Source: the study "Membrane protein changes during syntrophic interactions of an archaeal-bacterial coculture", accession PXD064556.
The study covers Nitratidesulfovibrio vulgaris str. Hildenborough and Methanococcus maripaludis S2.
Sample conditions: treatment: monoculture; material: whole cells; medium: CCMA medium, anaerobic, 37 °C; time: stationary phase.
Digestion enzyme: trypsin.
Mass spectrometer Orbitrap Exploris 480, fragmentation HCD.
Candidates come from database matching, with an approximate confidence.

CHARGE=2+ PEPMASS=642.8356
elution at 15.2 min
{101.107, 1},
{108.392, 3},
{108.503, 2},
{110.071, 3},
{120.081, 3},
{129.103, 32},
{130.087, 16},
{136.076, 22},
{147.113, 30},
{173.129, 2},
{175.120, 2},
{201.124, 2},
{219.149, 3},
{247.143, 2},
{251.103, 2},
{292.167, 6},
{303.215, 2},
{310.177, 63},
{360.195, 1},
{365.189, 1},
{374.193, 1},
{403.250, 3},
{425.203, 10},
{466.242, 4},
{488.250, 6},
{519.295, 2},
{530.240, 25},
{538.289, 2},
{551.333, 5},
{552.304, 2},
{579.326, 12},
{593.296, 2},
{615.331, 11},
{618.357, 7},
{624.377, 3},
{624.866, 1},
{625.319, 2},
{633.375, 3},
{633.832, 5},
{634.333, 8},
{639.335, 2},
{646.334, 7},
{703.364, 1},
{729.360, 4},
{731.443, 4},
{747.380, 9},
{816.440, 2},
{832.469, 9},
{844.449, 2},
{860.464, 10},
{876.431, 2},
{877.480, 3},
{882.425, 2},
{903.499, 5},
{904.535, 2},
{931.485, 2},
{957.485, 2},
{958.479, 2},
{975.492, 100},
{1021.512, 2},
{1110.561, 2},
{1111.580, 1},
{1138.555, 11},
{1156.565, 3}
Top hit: VFRNETIDYK
Conf.: very high
Modifications: none
Precursor error: +4.4 ppm
Matched intensity: 74%
Bond coverage: 8 of 9
Protein's organism: Methanococcus maripaludis
Stretches of unproven order: N4-E5
Fragment ions:
- y1 +K, 147.113
- y2 +Y, 310.177
- y3 +D, 425.203
- y4 +I, 538.289
- y5 +T, 639.335
- y7 +NE, 882.425
- y9 2+ +FR, 593.296
- b2 +VF, 247.143
- b3 +R, 403.250
- b5 +NE, 646.334
- b6 +T, 747.380
- b6 2+, 374.193
- b7 +I, 860.464
- b8 +D, 975.492
- b8 2+, 488.250
- b9 +Y, 1138.555
- y1-H2O, 129.103
- y1-NH3, 130.087
- y2-H2O, 292.167
- b6-H2O 2+, 365.189
- b8-H2O, 957.485
- a2, 219.149
- a7, 832.469
- a9, 1110.561
- prec-H2O 2+, 633.832
- immonium K, 101.107
- immonium F, 120.081
- immonium Y, 136.076
- prec-H2O 2+ isotope, 634.333